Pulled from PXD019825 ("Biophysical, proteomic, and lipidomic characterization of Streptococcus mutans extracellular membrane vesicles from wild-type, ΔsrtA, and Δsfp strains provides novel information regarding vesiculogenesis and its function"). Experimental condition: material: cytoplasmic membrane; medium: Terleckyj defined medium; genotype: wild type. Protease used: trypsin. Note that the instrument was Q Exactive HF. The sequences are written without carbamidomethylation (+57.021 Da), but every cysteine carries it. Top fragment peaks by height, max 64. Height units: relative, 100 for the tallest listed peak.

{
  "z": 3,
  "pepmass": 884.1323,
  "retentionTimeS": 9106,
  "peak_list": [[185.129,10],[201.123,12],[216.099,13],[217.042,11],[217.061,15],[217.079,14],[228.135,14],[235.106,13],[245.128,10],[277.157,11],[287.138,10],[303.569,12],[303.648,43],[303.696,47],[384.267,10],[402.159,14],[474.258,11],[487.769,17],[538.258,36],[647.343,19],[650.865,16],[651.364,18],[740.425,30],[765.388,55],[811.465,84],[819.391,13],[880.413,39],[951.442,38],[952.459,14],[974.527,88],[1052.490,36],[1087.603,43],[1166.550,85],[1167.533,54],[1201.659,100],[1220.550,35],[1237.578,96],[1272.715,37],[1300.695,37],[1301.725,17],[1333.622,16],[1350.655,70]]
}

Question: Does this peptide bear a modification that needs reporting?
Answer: No, none to report.

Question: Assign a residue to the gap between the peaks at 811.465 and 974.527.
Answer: For a gap of 163.062, the match is tyrosine (Y), with residue mass 163.063.

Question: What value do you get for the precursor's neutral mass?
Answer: 2649.375 Da, calculated as (m/z − 1.00728) × 3.

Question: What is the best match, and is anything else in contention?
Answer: EIRDIIAYLNVIANTADNISFER (prob. 0.99)

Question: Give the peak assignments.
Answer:
y4: 538.258
y6: 765.388
y7: 880.413
y8: 951.442
y9: 1052.490
y10: 1166.550
y11: 1237.578
y12: 1350.655
b6: 740.425
b7: 811.465
b8: 974.527
b8 2+: 487.769
b9: 1087.603
b10: 1201.659
b11 2+: 650.865
y2-NH3: 287.138
y11-NH3: 1220.550
y12-NH3: 1333.622
internal IA: 185.129
internal IS: 201.123
internal NT: 216.099
internal LN: 228.135
internal AY: 235.106
internal NTAD: 402.159
b11 2+ iso1: 651.364

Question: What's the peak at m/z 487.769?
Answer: The signal at m/z 487.769 is annotated b8 2+: the first 8 residues (EIRDIIAY), charge 2+.